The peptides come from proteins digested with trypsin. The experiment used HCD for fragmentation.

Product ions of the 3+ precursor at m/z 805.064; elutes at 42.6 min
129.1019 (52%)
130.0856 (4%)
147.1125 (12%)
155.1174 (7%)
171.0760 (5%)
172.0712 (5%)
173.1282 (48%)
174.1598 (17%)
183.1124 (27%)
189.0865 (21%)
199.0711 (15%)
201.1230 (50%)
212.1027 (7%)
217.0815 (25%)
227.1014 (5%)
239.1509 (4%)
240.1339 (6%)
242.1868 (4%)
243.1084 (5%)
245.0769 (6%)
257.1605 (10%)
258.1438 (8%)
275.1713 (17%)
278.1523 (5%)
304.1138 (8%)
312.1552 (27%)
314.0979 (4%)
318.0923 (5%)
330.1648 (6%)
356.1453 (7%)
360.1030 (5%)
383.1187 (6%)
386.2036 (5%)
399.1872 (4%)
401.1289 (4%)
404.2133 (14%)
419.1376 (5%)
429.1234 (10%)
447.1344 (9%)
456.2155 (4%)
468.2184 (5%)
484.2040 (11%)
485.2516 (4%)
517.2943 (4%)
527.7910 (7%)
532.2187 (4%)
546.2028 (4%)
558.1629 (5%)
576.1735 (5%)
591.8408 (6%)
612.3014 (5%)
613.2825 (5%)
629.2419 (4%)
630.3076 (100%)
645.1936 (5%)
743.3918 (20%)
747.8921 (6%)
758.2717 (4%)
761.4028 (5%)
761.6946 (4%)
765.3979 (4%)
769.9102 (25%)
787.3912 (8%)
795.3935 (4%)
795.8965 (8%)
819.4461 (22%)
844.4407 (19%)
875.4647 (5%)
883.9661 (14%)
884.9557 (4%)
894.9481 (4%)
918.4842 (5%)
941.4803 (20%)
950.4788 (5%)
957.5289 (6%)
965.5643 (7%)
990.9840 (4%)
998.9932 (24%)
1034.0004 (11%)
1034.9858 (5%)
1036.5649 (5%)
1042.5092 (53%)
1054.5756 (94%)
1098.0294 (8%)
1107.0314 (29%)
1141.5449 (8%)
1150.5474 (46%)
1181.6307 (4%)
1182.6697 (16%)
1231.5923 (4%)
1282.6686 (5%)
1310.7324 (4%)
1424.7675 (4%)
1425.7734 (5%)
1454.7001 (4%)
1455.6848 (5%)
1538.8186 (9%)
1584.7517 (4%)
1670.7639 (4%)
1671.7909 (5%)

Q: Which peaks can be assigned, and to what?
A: y1+ at 147.1125 | y2+ at 275.1713 | y3+ at 404.2133 | y5+ at 630.3076 | y6+ at 743.3918 | y7+ at 844.4407 | y8+ at 957.5289 | y9+ at 1054.5756 | y9++ at 527.7910 | y10+ at 1182.6697 | y10++ at 591.8408 | y11+ at 1310.7324 | y12+ at 1424.7675 | y13+ at 1538.8186 | y13++ at 769.9102 | y14++ at 819.4461 | y15++ at 883.9661 | y16++ at 941.4803 | y17++ at 998.9932 | y18++ at 1042.5092 | y19++ at 1107.0314 | y20++ at 1150.5474 | b2+ at 201.1230 | b3+ at 330.1648 | b5+ at 532.2187 | y1-H2O+ at 129.1019 | y1-NH3+ at 130.0856 | y2-H2O+ at 257.1605 | y2-NH3+ at 258.1438 | y3-H2O+ at 386.2036 | y5-H2O+ at 612.3014 | y5-NH3+ at 613.2825 | y9-H2O+ at 1036.5649 | y13-NH3++ at 761.4028 | y18-NH3++ at 1034.0004 | y19-H2O++ at 1098.0294 | y20-H2O++ at 1141.5449 | b2-H2O+ at 183.1124 | b3-H2O+ at 312.1552 | b4-H2O+ at 399.1872 | b6-H2O+ at 629.2419 | a2+ at 173.1282 | int SE-CO at 189.0865 | int SE-H2O at 199.0711 | int SE at 217.0815 | int PE at 227.1014 | int NQ at 243.1084 | int DE at 245.0769 | int SES at 304.1138 | int SDD at 318.0923 | int PEE at 356.1453 | int DDE at 360.1030 | int SESD at 419.1376 | int ESDD at 447.1344 | int PEEQ at 484.2040 | y12+ M+1 at 1425.7734

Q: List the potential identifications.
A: LSESDDEVNNQKPLTLPEEQK
How sure: 99%

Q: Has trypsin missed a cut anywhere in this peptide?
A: Zero.